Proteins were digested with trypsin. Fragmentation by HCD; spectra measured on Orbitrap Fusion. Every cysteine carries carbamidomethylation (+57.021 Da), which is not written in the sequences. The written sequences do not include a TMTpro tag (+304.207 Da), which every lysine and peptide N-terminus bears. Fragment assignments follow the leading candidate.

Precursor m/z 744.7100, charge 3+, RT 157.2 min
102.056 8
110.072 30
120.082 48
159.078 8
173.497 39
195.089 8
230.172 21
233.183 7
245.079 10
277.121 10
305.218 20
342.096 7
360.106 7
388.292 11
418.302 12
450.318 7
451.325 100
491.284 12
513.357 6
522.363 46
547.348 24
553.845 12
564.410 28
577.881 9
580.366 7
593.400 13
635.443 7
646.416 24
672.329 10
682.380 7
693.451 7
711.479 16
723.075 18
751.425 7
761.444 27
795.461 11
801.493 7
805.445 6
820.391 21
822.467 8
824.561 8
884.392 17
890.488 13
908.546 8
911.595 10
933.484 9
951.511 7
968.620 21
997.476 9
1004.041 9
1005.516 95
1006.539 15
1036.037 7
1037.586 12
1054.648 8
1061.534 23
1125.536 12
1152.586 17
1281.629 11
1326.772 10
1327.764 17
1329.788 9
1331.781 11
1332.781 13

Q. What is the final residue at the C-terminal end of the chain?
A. Lysine, written K.

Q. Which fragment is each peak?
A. 451.325 -> y1 +K, 522.363 -> y2 +A, 593.400 -> y3 +A, 822.467 -> y5 +DN, 951.511 -> y6 +E, 418.302 -> b1 +L, 547.348 -> b2 +E, 646.416 -> b3 +V, 761.444 -> b4 +D, 890.488 -> b5 +E, 1005.516 -> b6 +D, 1152.586 -> b7 +F, 1281.629 -> b8 +E, 805.445 -> y5-NH3, 245.079 -> internal DE, 277.121 -> internal FE, 342.096 -> internal DED-H2O, 360.106 -> internal DED, 102.056 -> imm(E), 120.082 -> imm(F), 305.218 -> whole tag

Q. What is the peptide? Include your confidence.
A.
1. LEVDEDFEEDNAAK - secure, 99%
Likely co-fragmented peptide: GEMM(+15.99)DLQHGSLFLK (3+), giving 491.284 -> b2, 564.410 -> y2, 711.479 -> y3, 824.561 -> y4, 884.392 -> b5, 911.595 -> y5, 968.620 -> y6, 997.476 -> b6, 1125.536 -> b7